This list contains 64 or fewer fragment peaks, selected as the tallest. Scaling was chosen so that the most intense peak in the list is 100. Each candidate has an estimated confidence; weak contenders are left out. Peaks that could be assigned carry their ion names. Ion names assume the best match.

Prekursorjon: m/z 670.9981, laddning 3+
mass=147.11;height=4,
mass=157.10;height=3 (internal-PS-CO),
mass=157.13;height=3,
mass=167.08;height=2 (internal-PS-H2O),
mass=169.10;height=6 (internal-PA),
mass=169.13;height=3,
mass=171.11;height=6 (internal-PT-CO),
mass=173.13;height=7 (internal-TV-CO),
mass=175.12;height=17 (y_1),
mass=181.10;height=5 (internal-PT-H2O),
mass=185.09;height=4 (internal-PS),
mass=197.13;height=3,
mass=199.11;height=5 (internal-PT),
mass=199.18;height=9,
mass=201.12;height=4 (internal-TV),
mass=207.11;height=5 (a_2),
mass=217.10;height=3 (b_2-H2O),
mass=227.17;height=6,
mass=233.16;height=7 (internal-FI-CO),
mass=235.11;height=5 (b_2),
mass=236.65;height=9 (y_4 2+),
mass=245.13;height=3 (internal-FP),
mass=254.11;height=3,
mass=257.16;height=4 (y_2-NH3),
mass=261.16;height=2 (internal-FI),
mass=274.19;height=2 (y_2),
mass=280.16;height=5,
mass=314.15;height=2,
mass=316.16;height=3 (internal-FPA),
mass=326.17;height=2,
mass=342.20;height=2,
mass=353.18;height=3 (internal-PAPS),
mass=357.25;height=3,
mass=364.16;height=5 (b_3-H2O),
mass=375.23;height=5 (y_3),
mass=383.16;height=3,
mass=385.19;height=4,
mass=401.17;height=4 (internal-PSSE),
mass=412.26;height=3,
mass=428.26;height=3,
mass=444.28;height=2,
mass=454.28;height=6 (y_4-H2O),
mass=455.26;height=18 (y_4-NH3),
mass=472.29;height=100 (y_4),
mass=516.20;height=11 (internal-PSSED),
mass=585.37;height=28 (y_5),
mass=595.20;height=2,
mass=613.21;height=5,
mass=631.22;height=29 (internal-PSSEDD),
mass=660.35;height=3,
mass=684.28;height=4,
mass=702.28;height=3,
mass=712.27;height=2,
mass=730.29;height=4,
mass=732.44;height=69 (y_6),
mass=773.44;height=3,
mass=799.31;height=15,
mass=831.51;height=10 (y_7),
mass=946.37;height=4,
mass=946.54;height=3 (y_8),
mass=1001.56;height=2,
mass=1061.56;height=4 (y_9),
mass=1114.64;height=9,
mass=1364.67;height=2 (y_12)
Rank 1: FSFPAPSSEDDVFIPTVR
Probability correct: 99%
Monoisotopic mass: 2009.9735 Da
Explained intensity: 77%
Cleavages seen: 11 of 17
Organism: Homo sapiens

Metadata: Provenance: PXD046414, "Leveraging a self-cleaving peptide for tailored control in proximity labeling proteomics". Organism: Homo sapiens. Sample details: material: cells; extract: streptavidin pull-down of biotinylated proteins. Enzymatic digestion was performed using trypsin. Data were collected on Q Exactive HF. Fragment peaks have been charge-reduced to 1+ wherever their charge could be determined.